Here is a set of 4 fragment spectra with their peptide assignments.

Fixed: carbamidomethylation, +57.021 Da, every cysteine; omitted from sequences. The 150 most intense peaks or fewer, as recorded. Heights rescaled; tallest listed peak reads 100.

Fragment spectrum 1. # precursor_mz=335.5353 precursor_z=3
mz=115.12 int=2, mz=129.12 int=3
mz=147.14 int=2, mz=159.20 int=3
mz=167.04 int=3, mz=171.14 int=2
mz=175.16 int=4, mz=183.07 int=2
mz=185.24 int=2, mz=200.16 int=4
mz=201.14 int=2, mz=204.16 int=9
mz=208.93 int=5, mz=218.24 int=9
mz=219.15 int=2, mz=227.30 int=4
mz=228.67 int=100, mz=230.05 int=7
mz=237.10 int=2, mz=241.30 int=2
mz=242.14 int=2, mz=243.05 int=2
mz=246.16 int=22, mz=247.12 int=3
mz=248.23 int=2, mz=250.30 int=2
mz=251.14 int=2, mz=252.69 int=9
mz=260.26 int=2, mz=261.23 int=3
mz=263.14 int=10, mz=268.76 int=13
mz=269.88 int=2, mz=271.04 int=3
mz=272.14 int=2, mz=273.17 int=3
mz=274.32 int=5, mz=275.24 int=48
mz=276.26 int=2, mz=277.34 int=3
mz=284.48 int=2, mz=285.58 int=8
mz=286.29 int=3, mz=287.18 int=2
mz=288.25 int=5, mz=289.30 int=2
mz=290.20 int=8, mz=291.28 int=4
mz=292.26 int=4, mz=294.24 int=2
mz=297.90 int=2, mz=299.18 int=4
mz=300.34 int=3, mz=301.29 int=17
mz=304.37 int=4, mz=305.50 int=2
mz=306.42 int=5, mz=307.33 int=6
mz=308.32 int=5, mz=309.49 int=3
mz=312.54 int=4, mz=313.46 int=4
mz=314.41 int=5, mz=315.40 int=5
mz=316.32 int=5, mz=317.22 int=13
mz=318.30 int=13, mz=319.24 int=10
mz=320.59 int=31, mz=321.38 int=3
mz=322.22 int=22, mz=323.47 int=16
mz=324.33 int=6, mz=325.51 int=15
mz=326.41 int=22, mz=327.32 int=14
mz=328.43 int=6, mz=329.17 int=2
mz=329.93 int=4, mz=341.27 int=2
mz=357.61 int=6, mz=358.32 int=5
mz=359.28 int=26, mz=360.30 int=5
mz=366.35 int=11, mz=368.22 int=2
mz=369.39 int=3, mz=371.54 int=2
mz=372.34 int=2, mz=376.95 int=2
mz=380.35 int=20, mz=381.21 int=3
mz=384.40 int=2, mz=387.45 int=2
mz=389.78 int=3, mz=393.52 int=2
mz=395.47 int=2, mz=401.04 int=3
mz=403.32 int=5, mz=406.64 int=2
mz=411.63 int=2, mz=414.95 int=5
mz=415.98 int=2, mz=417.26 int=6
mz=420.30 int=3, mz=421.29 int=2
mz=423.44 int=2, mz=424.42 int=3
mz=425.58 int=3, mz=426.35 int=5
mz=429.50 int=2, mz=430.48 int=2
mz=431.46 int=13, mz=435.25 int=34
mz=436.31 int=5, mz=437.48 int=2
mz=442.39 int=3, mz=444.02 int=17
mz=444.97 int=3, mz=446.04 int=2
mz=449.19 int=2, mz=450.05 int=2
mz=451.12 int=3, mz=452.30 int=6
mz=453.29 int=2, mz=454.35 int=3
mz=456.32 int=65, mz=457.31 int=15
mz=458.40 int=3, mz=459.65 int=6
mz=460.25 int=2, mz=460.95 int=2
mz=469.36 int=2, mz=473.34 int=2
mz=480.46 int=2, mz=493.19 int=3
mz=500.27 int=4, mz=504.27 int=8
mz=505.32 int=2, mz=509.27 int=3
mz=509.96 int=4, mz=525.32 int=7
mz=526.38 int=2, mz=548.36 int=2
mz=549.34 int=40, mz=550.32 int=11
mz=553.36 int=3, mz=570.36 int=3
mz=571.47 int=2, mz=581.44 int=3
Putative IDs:
  HALLNPLAR, probability 0.99
Cleavages seen: 6 of 8
Interpreted peaks: 175.16 is y1+, 246.16 is y2+, 359.28 is y3+, 456.32 is y4+, 228.67 is y4++, 570.36 is y5+, 285.58 is y5++, 322.22 is b3+, 435.25 is b4+, 218.24 is b4++, 549.34 is b5+, 275.24 is b5++, 380.35 is b7++, 360.30 is y3+ isotope, 436.31 is b4+ isotope, 457.31 is y4+ isotope, 550.32 is b5+ isotope

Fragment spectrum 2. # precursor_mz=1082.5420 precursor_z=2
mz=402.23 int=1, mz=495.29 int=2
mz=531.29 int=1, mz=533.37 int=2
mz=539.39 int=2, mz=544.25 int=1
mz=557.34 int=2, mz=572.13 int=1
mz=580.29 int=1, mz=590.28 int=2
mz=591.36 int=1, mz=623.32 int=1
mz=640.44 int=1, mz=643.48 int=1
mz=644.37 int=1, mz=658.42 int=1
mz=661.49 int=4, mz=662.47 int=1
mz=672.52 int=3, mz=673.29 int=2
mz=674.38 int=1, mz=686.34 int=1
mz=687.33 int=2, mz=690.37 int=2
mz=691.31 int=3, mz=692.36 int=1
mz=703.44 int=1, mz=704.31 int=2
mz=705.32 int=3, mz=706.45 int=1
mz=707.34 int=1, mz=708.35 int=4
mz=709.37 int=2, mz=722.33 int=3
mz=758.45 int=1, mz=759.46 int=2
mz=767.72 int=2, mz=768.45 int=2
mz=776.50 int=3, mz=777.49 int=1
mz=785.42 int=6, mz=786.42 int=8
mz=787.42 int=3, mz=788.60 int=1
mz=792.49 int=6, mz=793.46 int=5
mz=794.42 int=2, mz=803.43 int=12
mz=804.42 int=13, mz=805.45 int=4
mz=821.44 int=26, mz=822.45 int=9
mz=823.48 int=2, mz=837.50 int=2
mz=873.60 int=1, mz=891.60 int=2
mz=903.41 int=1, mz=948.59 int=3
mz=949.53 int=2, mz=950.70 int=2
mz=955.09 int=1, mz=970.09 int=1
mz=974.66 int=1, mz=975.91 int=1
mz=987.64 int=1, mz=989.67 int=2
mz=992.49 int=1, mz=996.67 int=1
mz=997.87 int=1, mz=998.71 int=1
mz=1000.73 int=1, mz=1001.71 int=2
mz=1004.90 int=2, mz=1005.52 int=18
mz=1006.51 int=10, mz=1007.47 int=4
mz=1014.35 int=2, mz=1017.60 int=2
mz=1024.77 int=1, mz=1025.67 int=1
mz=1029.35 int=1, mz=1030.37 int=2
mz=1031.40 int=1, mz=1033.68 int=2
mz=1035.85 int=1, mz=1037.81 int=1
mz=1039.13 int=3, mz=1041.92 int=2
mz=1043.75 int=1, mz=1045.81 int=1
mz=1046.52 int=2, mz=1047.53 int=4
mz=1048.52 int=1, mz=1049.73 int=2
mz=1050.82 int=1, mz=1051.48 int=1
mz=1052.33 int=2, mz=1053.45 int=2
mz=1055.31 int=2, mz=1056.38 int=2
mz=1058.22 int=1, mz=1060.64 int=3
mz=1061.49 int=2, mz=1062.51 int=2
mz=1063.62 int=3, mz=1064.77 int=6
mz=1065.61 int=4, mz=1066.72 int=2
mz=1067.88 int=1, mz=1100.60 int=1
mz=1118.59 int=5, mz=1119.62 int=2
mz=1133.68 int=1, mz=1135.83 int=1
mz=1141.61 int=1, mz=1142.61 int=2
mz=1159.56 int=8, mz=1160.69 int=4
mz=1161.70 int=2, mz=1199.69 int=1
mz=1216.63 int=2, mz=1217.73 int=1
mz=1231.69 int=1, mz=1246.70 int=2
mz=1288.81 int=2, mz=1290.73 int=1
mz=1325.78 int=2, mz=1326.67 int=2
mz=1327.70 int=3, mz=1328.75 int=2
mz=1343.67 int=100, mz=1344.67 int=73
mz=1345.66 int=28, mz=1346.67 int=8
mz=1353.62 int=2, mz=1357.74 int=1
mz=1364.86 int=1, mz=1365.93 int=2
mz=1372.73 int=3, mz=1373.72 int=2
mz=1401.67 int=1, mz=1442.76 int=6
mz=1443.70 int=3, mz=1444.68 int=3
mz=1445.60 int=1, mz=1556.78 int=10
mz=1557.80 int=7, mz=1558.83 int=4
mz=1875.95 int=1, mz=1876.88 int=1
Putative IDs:
  YTTEINVPQIGGVMQMLGGR, probability 0.99
Cleavages seen: 10 of 19
Interpreted peaks: 533.37 is y5+, 661.49 is y6+, 792.49 is y7+, 948.59 is y9+, 1005.52 is y10+, 1118.59 is y11+, 1343.67 is y13+, 672.52 is y13++, 1442.76 is y14+, 1556.78 is y15+, 950.70 is y18++, 722.33 is b6+, 821.44 is b7+, 1159.56 is b10+, 1372.73 is b13+, 1326.67 is y13-NH3+, 590.28 is b5-H2O+, 705.32 is b6-NH3+, 803.43 is b7-H2O+, 804.42 is b7-NH3+, 1142.61 is b10-NH3+, 662.47 is y6+ isotope, 706.45 is b6-NH3+ isotope, 805.45 is b7-NH3+ isotope, 822.45 is b7+ isotope, 949.53 is y9+ isotope, 1006.51 is y10+ isotope, 1119.62 is y11+ isotope, 1160.69 is b10+ isotope, 1344.67 is y13+ isotope, 1373.72 is b13+ isotope, 1443.70 is y14+ isotope, 1557.80 is y15+ isotope

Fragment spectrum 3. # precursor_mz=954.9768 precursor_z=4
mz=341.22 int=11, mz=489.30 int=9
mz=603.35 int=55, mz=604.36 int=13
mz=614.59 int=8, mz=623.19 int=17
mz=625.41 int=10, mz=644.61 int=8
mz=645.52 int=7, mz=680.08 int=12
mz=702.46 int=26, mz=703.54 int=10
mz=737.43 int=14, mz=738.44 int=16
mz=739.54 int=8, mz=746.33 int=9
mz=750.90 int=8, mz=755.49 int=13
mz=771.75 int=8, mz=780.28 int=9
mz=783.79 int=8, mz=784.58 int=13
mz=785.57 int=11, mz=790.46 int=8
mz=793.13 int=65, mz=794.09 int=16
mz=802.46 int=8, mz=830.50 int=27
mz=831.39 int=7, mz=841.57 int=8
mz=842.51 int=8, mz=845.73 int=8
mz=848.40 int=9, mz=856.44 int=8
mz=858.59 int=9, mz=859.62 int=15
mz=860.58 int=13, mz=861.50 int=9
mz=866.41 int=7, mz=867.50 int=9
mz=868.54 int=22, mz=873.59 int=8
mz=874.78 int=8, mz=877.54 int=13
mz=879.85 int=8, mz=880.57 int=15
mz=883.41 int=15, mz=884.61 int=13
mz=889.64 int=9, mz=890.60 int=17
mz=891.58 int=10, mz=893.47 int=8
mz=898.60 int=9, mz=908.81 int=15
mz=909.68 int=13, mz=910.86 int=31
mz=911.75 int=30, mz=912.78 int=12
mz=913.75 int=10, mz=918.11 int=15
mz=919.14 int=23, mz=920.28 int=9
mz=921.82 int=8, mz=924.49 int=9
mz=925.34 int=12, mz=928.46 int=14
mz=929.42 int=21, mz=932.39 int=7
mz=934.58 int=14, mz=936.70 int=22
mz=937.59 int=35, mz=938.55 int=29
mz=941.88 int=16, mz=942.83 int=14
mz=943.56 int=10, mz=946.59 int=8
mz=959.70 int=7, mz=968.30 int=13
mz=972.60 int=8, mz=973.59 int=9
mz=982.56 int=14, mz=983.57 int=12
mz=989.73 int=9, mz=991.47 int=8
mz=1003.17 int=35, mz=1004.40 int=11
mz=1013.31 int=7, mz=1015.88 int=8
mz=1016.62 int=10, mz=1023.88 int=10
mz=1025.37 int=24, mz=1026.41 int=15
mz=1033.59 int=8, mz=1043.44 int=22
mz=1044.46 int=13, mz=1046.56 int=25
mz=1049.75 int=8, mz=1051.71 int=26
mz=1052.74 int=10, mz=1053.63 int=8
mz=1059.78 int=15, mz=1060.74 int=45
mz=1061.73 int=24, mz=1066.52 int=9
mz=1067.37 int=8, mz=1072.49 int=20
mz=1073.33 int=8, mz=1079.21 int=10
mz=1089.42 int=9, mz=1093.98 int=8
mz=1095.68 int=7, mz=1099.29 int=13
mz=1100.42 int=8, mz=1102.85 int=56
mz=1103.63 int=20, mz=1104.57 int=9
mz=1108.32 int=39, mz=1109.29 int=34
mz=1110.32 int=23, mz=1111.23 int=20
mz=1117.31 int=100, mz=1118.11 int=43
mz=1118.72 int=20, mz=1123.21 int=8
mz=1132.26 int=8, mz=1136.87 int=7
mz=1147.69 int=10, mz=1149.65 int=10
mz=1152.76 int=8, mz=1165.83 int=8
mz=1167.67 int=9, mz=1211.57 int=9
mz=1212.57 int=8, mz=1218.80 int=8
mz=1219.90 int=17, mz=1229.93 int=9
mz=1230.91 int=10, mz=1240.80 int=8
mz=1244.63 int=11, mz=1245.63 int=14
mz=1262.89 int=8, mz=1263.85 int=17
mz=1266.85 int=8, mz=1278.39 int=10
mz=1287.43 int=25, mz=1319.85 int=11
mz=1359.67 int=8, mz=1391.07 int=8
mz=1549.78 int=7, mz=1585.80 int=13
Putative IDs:
  QIGTQNDASTELNLSHILIALPENPTSEQVNDAQR, probability 0.90
Cleavages seen: 14 of 34
Interpreted peaks: 489.30 is y4+, 603.35 is y5+, 702.46 is y6+, 830.50 is y7+, 1046.56 is y9+, 1147.69 is y10+, 1244.63 is y11+, 793.13 is y14++, 941.88 is y17++, 1123.21 is y20++, 1016.62 is b10+, 1025.37 is b19++, 1060.74 is b20++, 1117.31 is b21++, 1165.83 is b22++, 1287.43 is b24++, 1108.32 is b21-H2O++, 604.36 is y5+ isotope, 703.54 is y6+ isotope, 831.39 is y7+ isotope

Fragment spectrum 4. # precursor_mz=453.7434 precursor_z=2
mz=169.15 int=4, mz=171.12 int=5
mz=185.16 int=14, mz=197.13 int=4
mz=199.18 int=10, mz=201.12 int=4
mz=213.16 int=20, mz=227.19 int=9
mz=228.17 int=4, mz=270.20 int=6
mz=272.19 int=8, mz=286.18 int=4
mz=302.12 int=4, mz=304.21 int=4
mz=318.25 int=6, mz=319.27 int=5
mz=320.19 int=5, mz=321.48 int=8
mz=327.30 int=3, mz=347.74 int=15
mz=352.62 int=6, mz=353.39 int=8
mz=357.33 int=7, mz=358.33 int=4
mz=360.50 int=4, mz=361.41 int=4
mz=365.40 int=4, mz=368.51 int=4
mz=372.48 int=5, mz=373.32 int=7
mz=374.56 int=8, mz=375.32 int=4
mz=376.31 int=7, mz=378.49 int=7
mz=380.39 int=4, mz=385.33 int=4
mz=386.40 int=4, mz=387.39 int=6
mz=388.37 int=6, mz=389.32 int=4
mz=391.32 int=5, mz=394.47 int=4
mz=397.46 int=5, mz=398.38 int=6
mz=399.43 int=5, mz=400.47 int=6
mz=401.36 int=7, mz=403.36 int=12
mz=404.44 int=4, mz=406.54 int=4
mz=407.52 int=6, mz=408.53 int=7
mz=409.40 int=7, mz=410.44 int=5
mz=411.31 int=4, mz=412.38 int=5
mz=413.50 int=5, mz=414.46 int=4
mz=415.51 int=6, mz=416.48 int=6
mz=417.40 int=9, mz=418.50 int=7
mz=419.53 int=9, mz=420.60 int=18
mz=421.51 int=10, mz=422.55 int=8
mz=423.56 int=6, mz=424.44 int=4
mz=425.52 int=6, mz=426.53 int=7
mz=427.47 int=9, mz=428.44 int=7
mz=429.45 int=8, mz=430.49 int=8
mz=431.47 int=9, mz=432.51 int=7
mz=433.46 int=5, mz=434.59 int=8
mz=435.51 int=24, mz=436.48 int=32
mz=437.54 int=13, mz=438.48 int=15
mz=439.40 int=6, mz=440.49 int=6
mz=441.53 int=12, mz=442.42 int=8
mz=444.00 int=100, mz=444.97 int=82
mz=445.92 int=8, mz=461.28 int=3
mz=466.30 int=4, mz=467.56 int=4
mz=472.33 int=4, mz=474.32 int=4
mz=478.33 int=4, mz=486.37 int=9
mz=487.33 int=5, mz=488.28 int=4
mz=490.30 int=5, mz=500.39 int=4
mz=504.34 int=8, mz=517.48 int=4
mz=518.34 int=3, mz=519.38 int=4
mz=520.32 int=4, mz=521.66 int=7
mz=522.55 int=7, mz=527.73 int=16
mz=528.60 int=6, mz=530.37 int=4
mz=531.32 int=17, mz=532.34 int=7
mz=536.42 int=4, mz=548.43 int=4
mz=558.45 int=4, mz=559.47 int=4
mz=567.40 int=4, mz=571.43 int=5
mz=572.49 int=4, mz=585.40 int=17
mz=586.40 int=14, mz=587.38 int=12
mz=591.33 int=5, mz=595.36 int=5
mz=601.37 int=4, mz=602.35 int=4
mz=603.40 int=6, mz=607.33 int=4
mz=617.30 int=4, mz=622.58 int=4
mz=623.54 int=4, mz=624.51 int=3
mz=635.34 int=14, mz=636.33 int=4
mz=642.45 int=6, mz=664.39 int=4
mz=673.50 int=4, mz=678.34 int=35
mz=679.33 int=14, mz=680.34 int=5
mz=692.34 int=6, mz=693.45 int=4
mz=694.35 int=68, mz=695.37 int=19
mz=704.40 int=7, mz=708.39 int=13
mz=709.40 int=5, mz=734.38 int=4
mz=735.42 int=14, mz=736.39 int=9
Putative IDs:
  VLYGAMPR, probability 0.90
Cleavages seen: 4 of 7
Interpreted peaks: 272.19 is y2+, 403.36 is y3+, 531.32 is y5+, 694.35 is y6+, 347.74 is y6++, 213.16 is b2+, 376.31 is b3+, 504.34 is b5+, 635.34 is b6+, 486.37 is b5-H2O+, 617.30 is b6-H2O+, 185.16 is a2+, 404.44 is y3+ isotope, 532.34 is y5+ isotope, 636.33 is b6+ isotope, 695.37 is y6+ isotope

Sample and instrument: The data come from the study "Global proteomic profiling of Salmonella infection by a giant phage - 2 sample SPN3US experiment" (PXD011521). The study profiles the proteome of Salmonella enterica serovar Typhimurium cells infected with the giant phage SPN3US. It compares them with an uninfected culture at 20 minutes post infection. Each sample's gel lane was cut into six slices that were analysed separately. enzyme=trypsin. The instrument in this experiment was LTQ Orbitrap Velos. Fragment masses are of low resolution, good to about 0.5 m/z.